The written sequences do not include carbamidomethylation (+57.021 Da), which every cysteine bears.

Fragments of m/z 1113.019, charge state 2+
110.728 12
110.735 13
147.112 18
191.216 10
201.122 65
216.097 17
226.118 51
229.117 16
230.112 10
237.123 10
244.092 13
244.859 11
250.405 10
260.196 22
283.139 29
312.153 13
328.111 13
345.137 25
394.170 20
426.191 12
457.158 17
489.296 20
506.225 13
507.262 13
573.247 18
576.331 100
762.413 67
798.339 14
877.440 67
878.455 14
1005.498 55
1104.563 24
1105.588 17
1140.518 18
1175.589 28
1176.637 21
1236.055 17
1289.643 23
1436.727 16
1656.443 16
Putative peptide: DITNEESFNAVQDWSTQIK (confidence 0.99)
Molecular formula: C96H145N25O36; Bonds covered: 13 of 18; Observed mass: 2224.023 Da; Residues whose order the peaks leave open: D1-I2, T3-E5, E6-S7, T16-Q17
Fragment annotation: 147.112 -> y1, 201.122 -> a2, 216.097 -> int TN, 229.117 -> b2, 230.112 -> int TQ, 244.092 -> int NE, 260.196 -> y2, 312.153 -> b3-H2O, 345.137 -> int TNE, 426.191 -> b4-H2O, 489.296 -> y4, 573.247 -> b5, 576.331 -> y5, 762.413 -> y6, 877.440 -> y7, 1005.498 -> y8, 1104.563 -> y9, 1175.589 -> y10, 1289.643 -> y11, 1436.727 -> y12

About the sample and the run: The sample was taken from Homo sapiens. How were the ions fragmented? By HCD.